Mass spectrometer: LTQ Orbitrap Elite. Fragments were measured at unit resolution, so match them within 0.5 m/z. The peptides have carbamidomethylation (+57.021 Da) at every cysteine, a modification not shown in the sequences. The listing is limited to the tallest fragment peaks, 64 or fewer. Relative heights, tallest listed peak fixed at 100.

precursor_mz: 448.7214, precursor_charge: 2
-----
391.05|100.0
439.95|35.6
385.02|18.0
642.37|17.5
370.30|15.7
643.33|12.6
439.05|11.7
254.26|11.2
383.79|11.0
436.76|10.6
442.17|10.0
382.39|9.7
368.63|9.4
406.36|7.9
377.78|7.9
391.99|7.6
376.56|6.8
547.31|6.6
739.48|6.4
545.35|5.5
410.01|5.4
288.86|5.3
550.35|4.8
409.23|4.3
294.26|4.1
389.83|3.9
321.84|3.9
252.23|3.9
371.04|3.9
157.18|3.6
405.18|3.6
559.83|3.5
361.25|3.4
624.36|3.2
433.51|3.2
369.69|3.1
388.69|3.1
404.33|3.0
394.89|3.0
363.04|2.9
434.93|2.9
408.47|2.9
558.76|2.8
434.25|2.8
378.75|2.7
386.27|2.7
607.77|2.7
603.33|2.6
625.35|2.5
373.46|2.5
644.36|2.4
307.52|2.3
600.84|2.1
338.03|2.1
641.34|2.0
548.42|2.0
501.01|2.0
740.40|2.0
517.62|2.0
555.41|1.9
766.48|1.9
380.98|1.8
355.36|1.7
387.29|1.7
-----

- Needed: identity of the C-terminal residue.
  It is arginine (R).

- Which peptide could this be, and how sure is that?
  RPTSLS[Phospho]R - very high, 98%

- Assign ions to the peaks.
  254.26 -> b2; 442.17 -> b4; 555.41 -> b5; 157.18 -> y1-H2O; 545.35 -> y5-H3PO4; 642.37 -> y6-H3PO4; 624.36 -> b6-H3PO4; 439.95 -> parent-H2O²⁺

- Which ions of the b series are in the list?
  b2, b4 and b5.

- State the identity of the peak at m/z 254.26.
  The peak at m/z 254.26 is the ion b2, which here means the first 2 residues (RP), charge 1+.

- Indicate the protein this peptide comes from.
  Rho GTPase-activating protein 45 (Arhgap45, Q3TBD2), residues 63 to 69 (other genes whose proteins hold it: 1).